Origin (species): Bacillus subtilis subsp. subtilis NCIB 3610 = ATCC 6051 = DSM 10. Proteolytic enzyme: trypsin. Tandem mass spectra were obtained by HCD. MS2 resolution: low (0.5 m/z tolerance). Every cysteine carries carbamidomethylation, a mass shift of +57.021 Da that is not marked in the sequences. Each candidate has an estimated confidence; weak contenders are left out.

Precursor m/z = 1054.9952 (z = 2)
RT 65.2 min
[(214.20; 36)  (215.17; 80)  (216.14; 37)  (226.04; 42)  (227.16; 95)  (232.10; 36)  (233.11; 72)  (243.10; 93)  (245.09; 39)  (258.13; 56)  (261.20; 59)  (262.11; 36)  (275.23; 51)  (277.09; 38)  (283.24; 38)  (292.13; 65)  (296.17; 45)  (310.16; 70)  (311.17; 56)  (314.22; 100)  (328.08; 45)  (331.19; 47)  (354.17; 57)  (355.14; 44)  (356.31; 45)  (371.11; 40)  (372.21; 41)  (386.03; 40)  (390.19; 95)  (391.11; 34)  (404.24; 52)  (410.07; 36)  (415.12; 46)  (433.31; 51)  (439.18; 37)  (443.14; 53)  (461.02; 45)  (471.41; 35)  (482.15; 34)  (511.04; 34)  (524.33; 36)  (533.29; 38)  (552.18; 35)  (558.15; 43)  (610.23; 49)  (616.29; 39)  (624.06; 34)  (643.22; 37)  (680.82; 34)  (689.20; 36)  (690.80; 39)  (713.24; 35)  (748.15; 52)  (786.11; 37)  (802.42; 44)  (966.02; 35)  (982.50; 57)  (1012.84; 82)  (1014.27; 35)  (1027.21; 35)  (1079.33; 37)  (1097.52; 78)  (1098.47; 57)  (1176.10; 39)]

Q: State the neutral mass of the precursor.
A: By the relation M = (m/z − 1.00728) × 2, M is 2107.976 Da.

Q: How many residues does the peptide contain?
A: A total of 17 residues.

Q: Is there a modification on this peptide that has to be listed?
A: None to report.

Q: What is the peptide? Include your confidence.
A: ELAFYQFLDSFSQEEQK
Probability correct: 99%

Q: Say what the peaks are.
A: 215.17 = a2+; 243.10 = b2+; 275.23 = y2+; 296.17 = b3-H2O+; 314.22 = b3+; 404.24 = y3+; 533.29 = y4+; 982.50 = y8+; 1097.52 = y9+; 1098.47 = y9+ isotope